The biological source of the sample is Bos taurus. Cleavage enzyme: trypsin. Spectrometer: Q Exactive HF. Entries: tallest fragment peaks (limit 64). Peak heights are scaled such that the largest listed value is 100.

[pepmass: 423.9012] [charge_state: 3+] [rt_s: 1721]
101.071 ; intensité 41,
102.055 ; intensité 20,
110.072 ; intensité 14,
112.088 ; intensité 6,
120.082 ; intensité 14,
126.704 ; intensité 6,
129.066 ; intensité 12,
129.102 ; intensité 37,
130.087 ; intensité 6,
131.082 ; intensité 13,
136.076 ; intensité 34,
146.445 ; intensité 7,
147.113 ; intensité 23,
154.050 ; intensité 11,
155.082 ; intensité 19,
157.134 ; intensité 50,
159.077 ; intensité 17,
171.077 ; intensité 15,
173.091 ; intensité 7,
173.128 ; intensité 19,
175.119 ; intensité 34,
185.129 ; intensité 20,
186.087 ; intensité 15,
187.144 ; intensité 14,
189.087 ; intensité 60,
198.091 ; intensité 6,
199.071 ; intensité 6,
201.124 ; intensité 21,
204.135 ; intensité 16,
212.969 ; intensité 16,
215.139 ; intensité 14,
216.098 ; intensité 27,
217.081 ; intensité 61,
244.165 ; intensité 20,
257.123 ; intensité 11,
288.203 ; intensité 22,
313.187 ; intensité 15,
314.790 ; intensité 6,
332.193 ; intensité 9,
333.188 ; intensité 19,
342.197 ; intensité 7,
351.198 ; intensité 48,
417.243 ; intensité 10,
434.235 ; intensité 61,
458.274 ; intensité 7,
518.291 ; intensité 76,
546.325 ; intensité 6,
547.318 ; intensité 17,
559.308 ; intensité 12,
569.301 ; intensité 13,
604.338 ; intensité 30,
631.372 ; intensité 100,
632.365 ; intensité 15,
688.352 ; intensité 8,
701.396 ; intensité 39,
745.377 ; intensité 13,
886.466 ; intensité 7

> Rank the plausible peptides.
ALQAGQPGLTSAR, high

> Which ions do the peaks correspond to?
[(101.071, "Imm-Q"), (112.088, "Imm-R-NH3"), (157.134, "a2"), (175.119, "y1"), (185.129, "b2"), (257.123, "int(QAG)"), (313.187, "b3"), (333.188, "y3"), (342.197, "y7-H2O²⁺"), (351.198, "y7²⁺"), (434.235, "y4"), (547.318, "y5"), (569.301, "b6"), (604.338, "y6"), (701.396, "y7"), (886.466, "y9")]

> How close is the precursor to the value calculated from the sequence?
m/z (calc) = 423.9018; error = -1.5 ppm.

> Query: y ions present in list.
y1, y3, y4, y5, y6, y7 and y9.